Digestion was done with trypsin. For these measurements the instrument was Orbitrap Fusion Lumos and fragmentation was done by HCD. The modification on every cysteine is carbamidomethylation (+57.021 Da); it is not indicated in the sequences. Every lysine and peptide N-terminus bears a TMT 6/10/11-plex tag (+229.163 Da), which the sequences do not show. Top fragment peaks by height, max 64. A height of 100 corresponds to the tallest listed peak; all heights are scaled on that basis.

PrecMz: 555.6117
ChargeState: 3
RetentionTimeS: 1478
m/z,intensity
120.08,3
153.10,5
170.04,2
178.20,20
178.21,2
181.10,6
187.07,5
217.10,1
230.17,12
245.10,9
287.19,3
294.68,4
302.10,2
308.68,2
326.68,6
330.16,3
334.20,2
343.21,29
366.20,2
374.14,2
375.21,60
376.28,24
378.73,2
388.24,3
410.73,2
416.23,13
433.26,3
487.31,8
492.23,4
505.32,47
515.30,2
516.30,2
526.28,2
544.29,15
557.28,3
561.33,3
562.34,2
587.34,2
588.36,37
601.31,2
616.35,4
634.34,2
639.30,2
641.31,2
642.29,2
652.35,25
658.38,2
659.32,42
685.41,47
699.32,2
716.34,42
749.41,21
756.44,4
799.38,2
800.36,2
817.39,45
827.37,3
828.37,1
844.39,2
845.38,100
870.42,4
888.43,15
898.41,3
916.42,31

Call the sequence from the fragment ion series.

Converting the precursor at m/z 555.6117 (3+) to neutral mass gives 1663.813 Da.

In the y series, reading runs from the C-terminus and begins at water plus a proton (19.018):
y1 376.28: +357.26 = K(+229.16)
y2 505.32: +129.04 = E
y3 652.35: +147.03 = M(+15.99)
y4 749.41: +97.06 = P
Intact peptide (MH+) less the final y ion: 915.41 = a gap of unknown composition

b series, N-terminal end first, starting from the mass of a proton (1.007):
b1 287.19: +286.18 = G with the terminal +229.16
b2 416.23: +129.04 = E
b3 544.29: +128.06 = Q
b4 659.32: +115.03 = D
b5 716.34: +57.02 = G
b6 845.38: +129.04 = E
b7 916.42: +71.04 = A

The sequence assigned to this spectrum is GEQDGEAPM[Oxidation]EK, and its computed mass is 1663.813 Da.

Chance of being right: 0.99
Labelled peaks:
376.28,y1
505.32,y2
652.35,y3
326.68,y3^2
749.41,y4
375.21,y4^2
410.73,y5^2
287.19,b1
416.23,b2
544.29,b3
659.32,b4
716.34,b5
845.38,b6
916.42,b7
487.31,y2-H2O
588.36,y3-CH4SO
634.34,y3-H2O
294.68,y3-CH4SO^2
685.41,y4-CH4SO
343.21,y4-CH4SO^2
366.20,y4-H2O^2
756.44,y5-CH4SO
378.73,y5-CH4SO^2
526.28,b3-H2O
641.31,b4-H2O
642.29,b4-NH3
699.32,b5-NH3
827.37,b6-H2O
898.41,b7-H2O
388.24,a2
516.30,a3
817.39,a6
888.43,a7
187.07,internal GE
217.10,internal PM[Oxidation]-CO
245.10,internal PM[Oxidation]
302.10,internal DGE
374.14,internal PM[Oxidation]E
230.17,tag ion